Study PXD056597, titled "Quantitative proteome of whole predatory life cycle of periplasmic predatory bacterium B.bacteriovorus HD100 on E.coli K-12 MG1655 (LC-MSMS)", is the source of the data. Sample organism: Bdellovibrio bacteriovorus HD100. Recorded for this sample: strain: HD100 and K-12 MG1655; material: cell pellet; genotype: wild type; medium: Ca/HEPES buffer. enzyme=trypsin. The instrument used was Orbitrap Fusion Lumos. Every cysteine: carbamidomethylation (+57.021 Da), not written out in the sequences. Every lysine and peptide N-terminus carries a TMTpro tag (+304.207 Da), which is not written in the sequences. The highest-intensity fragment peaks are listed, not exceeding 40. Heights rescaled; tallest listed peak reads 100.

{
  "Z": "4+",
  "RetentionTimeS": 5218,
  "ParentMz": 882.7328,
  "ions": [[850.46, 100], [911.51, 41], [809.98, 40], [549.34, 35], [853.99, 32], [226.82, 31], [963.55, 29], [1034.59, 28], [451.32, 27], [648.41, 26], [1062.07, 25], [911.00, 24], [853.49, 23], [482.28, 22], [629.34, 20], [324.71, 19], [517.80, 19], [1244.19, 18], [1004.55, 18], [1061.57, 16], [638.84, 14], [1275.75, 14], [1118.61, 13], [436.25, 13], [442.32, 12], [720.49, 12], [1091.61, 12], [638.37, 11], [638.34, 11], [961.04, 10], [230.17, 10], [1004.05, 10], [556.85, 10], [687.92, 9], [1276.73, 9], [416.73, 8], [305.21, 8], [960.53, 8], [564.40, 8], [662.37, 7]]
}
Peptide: MIVSDIAGTTIDSVDSPFVYNDKK
Match confidence: 0.99
PTMs: only the fixed ones | Formula: C139[13C]21H258N30[15N]6O49S | Calculated monoisotopic mass: 3526.9051 Da | Cleavages seen: 18 of 23 | Protein match: GTPase Der (engA, Q6MLR3) | Protein positions: 206-229 | Protein's organism: Bdellovibrio bacteriovorus | Neutral mass: 3526.902 Da | Residues whose order the peaks leave open: S4-D5, T9-I11, P17-F18, N21-D22
Peak labels:
- 305.21: whole tag
- 436.25: b1
- 442.32: y2(2+)
- 451.32: y1
- 549.34: b2
- 556.85: y4(2+)
- 648.41: b3
- 687.92: y6(2+)
- 809.98: y8(2+)
- 850.46: b5
- 853.49: y9(2+)
- 853.99: y9(2+)+i
- 911.00: y10(2+)
- 911.51: y10(2+)+i
- 960.53: y11(2+)
- 961.04: y11(2+)+i
- 963.55: b6
- 1004.05: y12(2+)
- 1004.55: y12(2+)+i
- 1034.59: b7
- 1061.57: y13(2+)
- 1062.07: y13(2+)+i
- 1091.61: b8
- 1275.75: y5